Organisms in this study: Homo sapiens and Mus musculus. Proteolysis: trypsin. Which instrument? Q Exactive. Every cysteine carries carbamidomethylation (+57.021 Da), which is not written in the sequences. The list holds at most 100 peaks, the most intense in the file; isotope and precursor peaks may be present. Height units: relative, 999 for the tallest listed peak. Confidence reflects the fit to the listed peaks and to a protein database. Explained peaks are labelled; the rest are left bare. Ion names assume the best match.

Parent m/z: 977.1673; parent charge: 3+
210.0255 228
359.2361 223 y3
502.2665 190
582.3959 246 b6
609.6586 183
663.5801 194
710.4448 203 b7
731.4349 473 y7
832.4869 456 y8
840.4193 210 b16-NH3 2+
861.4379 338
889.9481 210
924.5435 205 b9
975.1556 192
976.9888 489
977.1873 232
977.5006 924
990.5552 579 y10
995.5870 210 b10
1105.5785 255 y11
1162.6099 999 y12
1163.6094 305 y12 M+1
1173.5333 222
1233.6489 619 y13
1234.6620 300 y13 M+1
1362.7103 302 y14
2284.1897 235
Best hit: IGAKLVQDVANNTNEEAGDGTTTATVLAR
Estimated confidence: 90%
Elemental formula: C121H205N37O47; Calculated mass: 2928.4789 Da; Precursor mass error: +0.4 ppm; Intensity explained: 61%; Bonds covered: 12 of 28; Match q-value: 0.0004; Order not fixed by the main ion series: I1-V6, D8-V9, N11-E15, G20-T21, T23-V26, L27-R29